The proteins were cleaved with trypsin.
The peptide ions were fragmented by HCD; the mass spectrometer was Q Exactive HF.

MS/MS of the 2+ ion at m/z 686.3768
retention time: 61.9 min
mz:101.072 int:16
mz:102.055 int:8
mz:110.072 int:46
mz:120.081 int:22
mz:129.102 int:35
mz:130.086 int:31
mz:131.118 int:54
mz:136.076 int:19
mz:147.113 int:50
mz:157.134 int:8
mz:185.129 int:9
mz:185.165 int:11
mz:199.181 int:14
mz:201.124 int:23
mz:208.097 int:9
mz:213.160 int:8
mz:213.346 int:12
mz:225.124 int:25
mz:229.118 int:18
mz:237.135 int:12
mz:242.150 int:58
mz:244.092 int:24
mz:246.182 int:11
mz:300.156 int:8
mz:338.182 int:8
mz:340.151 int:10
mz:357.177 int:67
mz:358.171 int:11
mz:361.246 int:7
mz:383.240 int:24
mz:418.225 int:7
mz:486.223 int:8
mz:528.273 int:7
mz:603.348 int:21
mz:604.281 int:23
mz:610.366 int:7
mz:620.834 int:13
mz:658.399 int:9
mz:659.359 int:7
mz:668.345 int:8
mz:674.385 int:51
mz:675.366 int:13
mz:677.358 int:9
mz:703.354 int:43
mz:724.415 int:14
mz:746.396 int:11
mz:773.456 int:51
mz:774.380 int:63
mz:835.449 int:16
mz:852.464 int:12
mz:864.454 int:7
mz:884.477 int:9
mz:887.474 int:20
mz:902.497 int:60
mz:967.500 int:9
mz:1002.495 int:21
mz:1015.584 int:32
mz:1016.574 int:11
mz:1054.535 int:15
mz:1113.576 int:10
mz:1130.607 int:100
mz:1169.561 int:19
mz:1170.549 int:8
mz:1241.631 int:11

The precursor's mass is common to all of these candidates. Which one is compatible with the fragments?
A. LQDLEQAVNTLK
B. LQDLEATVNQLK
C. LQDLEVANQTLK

C, LQDLEVANQTLK. How many b and y ions match? 8 for A, 7 for B and 10 for C.

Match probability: 99%
Fragment annotation:
147.11: y1
361.25: y3
603.35: y5
674.39: y6
773.46: y7
902.50: y8
1015.58: y9
1130.61: y10
242.15: b2
357.18: b3
129.10: y1-H2O
130.09: y1-NH3
884.48: y8-H2O
1113.58: y10-NH3
1241.63: y11-NH3
620.83: y11-H2O 2+
225.12: b2-NH3
340.15: b3-NH3
201.12: int. DL-CO
229.12: int. DL
244.09: int. QD
300.16: int. EVA
486.22: int. QDLE
101.07: Imm-Q
102.06: Imm-E